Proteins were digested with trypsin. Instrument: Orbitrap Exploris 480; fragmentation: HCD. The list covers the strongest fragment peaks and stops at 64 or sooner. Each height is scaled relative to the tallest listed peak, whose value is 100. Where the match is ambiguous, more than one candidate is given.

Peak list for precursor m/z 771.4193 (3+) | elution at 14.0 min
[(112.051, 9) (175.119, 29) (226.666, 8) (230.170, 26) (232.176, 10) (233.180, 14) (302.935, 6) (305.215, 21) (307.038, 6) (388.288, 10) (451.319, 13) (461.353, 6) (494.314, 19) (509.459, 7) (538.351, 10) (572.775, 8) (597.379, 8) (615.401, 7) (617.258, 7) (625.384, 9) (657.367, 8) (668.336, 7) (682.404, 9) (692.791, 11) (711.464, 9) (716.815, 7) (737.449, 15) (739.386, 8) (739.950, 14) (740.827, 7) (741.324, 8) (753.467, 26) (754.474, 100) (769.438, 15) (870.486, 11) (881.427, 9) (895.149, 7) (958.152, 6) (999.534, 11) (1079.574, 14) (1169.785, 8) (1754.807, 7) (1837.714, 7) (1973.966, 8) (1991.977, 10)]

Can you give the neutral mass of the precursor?
Evaluating 3 × (m/z − 1.00728) gives 2311.236 Da.

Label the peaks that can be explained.
y1 +K[TMTpro] at 451.319; y2 +S at 538.351; y3 +S at 625.384; y4 +G at 682.404; y5 +S at 769.438; y6 +T at 870.486; y7 +E at 999.534; b6 at 881.427; b7^2+ +K[TMTpro] at 657.367; intact tag at 305.215

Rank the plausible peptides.
[TMTpro]-SSSNSNK[TMTpro]ETSGSSK[TMTpro] (confident, 99%)

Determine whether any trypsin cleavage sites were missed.
After K7; 1 in total.

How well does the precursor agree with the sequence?
The m/z should be 771.4218 in theory, so the error is -3.3 ppm.

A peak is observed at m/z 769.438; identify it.
That's y5 at m/z 769.438, in other words the last 5 residues (SGSSK), charge 1+.

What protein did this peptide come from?
AF4/FMR2 family member 4 (AFF4, Q9UHB7), residues 843 to 856.